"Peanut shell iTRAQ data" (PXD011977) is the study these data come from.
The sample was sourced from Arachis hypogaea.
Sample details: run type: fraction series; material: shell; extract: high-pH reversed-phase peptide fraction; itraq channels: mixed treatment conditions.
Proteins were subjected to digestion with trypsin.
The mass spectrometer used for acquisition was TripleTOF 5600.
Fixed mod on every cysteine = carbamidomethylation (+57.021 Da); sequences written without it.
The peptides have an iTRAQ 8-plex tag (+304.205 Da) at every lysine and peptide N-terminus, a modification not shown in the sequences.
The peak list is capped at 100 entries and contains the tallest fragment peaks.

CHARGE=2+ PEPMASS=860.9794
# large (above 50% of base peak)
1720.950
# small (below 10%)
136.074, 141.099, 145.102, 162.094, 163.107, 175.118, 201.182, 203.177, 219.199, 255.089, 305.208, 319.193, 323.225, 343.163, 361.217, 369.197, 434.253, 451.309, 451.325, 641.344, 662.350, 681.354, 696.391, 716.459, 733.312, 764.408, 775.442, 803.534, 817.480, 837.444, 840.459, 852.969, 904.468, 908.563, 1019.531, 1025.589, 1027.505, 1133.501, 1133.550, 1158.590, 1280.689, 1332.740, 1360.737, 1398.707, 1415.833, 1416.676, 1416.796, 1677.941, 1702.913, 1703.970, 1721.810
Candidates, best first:
  QIRDEITAEVSR	very likely
Mods: only the fixed ones
Calculated mass: 1719.9422 Da
Bond coverage: 5 of 11
Assignments: {"1720.95": "precursor+", "175.12": "y1+", "904.47": "y8+", "361.22": "y3+", "1360.74": "b9+", "817.48": "b4+", "1158.59": "y10-NH3+", "662.35": "y6+", "1332.74": "a9+", "775.44": "y7+"}